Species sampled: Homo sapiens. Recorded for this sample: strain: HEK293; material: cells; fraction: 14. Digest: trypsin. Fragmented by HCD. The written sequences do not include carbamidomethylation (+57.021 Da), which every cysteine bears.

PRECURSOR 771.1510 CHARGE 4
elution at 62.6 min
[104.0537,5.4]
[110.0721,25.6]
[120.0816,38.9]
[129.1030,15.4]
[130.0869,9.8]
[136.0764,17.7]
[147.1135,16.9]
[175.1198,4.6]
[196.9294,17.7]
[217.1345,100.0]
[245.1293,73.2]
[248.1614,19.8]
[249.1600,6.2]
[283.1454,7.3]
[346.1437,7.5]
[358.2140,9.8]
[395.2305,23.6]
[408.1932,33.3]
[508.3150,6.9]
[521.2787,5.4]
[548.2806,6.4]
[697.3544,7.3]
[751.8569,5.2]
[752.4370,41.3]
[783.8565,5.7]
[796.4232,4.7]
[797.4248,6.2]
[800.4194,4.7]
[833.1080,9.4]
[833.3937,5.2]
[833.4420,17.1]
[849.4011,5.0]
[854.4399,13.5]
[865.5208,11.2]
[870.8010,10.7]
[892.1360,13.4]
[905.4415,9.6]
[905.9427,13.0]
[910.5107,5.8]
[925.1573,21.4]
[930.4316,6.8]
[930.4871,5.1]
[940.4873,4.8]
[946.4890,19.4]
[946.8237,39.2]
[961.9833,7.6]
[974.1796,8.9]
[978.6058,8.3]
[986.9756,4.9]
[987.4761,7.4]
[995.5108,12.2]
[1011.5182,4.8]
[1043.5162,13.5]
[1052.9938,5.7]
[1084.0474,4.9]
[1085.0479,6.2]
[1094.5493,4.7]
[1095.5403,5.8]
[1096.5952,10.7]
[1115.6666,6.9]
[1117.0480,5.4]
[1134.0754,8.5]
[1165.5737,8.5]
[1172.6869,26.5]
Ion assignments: 147.1135 y1 | 248.1614 y2 | 395.2305 y3 | 508.3150 y4 | 752.4370 y6 | 865.5208 y7 | 978.6058 y8 | 1115.6666 y9 | 1172.6869 y10 | 854.4399 y23^3 | 892.1360 y24^3 | 946.4890 y25^3 | 995.5108 y26^3 | 245.1293 b2 | 408.1932 b3 | 521.2787 b4 | 1165.5737 b21^2 | 129.1030 y1-H2O | 130.0869 y1-NH3 | 217.1345 a2 | 358.2140 int(IPF) | 104.0537 imm(M) | 110.0721 imm(H) | 120.0816 imm(F) | 136.0764 imm(Y) | 946.8237 y25^3 isotope
ID: PFYLYTGRGPSSEAM[+15.9949]HVGHLIPFIFTK
Match probability: 0.99
PTMs: oxidation on M15; Chemical formula: C146H213N35O37S; Error: +5.4 ppm; From protein: Tryptophan--tRNA ligase, cytoplasmic (WARS1, P23381); Precursor neutral mass: 3080.575 Da; Residues the ladder does not order: Y5-V17, P22-F23